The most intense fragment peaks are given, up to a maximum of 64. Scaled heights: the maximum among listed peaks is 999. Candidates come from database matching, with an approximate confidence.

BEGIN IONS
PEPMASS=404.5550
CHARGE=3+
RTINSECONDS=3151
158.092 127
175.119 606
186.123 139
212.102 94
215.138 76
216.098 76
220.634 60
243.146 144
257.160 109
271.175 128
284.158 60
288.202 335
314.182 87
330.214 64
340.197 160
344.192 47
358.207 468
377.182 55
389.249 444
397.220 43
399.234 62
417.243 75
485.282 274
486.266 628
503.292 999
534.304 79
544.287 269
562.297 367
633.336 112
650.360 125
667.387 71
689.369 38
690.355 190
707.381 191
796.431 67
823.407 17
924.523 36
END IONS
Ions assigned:
y1 +R	175.119
y2 +L	288.202
y3 +T	389.249
y4 +N	503.292
y5 +F	650.360
y6 +G	707.381
b2 +KG	186.123
b4 +TA	358.207
b6 +FG	562.297
b8 +FN	823.407
y1-NH3	158.092
y2-NH3	271.175
y4-H2O	485.282
y4-NH3	486.266
y4-H2O++	243.146
y5-NH3	633.336
y6-H2O	689.369
y6-NH3	690.355
b4-H2O	340.197
b6-H2O	544.287
a4	330.214
a6	534.304
int TL	215.138
int NT	216.098
int GTAF	377.182
Likeliest peptide: KGTAFGFNTLR
Assignment confidence: 99%
Modifications: none | Molecular formula: C55H86N16O15 | Error: -2.2 ppm | Bond coverage: 8 of 10 | Protein: Serotransferrin (LOC106599563, A0A1S3R1U4) | Location: 112-122 | Residues whose order the peaks leave open: K1-G2, T3-A4

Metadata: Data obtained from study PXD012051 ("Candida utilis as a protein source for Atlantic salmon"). Taxon: Salmo salar. Sample conditions: material: blood plasma. The protease used was trypsin. Acquisition instrument: Q Exactive.